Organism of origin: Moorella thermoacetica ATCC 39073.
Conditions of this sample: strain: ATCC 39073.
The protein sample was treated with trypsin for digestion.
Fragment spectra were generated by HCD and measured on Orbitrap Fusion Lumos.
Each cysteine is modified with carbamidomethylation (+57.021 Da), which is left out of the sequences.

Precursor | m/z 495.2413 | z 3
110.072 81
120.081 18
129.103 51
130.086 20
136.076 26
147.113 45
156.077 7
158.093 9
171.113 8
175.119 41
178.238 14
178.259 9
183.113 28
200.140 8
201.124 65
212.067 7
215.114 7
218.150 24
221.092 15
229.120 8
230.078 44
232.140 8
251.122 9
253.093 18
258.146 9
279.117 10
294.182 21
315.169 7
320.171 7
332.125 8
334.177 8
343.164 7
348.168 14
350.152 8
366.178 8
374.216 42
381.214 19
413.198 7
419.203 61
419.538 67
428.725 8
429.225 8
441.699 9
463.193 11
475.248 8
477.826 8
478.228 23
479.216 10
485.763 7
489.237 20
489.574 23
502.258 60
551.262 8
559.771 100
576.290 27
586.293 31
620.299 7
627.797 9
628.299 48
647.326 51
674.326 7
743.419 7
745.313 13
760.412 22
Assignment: EVHDFNRPDAAGR
Probability: 99%
Explained intensity: 53%
Bonds covered: 9 of 12
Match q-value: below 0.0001
Order taken from the database: E1-V2, N6-R7
Ion assignments: 110.072 is imm H; 120.081 is imm F; 158.093 is y1-NH3; 175.119 is y1; 201.124 is a2; 215.114 is y2-NH3; 229.120 is b2; 232.140 is y2; 253.093 is internal HD; 348.168 is b3-H2O; 366.178 is b3; 374.216 is y4; 419.203 is y11+++; 419.538 is y11+++ isotope; 428.725 is y8++; 429.225 is y8++ isotope; 463.193 is b4-H2O; 489.237 is y5; 502.258 is y9++; 551.262 is y10-NH3++; 559.771 is y10++; 586.293 is y6; 628.299 is y11++
Likely interfering peptide: DNIATYHR, 2+, precursor 495.24. Ions: 230.078 is b2; 343.164 is b3; 576.290 is y4; 647.326 is y5; 760.412 is y6